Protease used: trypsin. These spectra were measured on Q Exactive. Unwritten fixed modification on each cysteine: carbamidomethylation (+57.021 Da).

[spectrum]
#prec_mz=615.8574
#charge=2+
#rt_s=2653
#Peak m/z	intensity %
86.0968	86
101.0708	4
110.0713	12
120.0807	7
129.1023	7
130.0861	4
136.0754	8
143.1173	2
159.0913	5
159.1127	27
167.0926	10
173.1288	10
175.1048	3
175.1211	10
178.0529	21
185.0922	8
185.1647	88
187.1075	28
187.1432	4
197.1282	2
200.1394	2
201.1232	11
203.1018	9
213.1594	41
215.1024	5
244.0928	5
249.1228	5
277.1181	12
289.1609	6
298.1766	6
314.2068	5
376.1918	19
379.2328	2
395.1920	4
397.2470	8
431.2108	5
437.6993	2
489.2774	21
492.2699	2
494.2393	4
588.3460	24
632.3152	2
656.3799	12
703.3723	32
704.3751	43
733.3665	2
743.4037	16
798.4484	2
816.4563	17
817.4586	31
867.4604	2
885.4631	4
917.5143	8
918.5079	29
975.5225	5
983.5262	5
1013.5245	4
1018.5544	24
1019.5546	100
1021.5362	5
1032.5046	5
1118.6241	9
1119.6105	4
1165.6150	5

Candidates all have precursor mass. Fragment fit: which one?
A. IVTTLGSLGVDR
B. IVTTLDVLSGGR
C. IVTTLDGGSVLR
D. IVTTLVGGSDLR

Answer: B
b and y ions that find a matching peak: 7 for A, 10 for B, 8 for C and 7 for D.

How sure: confident
What each peak is: 175.1211 (y1) | 289.1609 (y3) | 376.1918 (y4) | 489.2774 (y5) | 588.3460 (y6) | 703.3723 (y7) | 816.4563 (y8) | 1018.5544 (y10) | 213.1594 (b2) | 314.2068 (b3) | 798.4484 (y8-18) | 397.2470 (b4-18) | 185.1647 (a2) | 173.1288 (internal VT-28) | 185.0922 (internal TT-18) | 187.1075 (internal DV-28) | 201.1232 (internal VT) | 203.1018 (internal TT) | 215.1024 (internal DV) | 431.2108 (internal TTLD) | 86.0968 (imm(L/I))